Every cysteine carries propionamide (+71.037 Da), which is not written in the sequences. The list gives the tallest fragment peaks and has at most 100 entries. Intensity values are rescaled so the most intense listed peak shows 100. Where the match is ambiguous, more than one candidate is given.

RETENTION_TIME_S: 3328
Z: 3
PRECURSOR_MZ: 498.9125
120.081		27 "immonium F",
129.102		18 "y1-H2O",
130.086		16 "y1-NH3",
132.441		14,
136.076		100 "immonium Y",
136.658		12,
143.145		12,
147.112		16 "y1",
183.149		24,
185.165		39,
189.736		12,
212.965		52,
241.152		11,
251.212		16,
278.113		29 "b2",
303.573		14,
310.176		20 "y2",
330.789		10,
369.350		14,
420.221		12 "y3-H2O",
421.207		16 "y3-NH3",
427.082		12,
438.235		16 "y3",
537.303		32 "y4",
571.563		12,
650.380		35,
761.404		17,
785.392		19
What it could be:
* YNFQYELVQYK: almost certain
Molecular formula: C72H99N15O20; Calculated mass: 1493.7191 Da; Precursor error: -2.3 ppm; Backbone bonds with an ion: 5 of 10; Neutral mass: 1493.716 Da

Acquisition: Sample species: Bos taurus. Conditions of this sample: strain: German Holstein; material: kidney cortex and medulla; medium: total mixed ration, 15% crude protein. The sample was digested using trypsin. Spectra from Q Exactive HF.